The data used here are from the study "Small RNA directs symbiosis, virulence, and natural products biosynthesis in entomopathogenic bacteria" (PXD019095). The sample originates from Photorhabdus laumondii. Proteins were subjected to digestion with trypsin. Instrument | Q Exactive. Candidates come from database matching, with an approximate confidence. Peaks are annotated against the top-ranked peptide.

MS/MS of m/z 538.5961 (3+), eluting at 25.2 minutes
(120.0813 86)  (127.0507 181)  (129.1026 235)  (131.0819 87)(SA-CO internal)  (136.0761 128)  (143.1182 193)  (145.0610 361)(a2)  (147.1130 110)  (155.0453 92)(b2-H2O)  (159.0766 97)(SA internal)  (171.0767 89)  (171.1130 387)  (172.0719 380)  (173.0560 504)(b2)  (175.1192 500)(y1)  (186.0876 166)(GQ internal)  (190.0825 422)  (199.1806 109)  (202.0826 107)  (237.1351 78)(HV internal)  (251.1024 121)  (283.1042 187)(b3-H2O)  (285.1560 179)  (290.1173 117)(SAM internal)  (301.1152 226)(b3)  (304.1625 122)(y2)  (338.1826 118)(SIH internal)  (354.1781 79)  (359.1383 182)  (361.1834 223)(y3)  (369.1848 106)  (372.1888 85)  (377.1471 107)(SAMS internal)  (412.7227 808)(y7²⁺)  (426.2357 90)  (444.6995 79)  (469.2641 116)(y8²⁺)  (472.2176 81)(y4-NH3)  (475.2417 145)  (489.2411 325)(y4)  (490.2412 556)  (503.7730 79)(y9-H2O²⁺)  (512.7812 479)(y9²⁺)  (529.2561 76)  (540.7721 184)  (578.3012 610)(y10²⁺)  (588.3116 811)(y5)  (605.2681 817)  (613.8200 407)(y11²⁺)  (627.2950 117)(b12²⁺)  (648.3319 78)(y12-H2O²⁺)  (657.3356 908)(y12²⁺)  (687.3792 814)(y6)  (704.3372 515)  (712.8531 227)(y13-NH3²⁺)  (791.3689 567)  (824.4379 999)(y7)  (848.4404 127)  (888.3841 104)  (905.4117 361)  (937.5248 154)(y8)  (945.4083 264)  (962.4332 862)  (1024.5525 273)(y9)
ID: DGQSAMSIHVVQGER
Confidence: 99%
Could also be: none close
Molecular formula: C65H108N22O24S | Calculated monoisotopic mass: 1612.7628 Da | Precursor error: +2.3 ppm | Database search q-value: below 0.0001 | Residues the ladder does not order: D1-G2
Probably co-isolated: LGNSVDWER [z=2] - b2 171.1130, b3 285.1560, b4 372.1888, y3 490.2412, y4 605.2681, y5 704.3372, y6 791.3689, y7 905.4117, y8 962.4332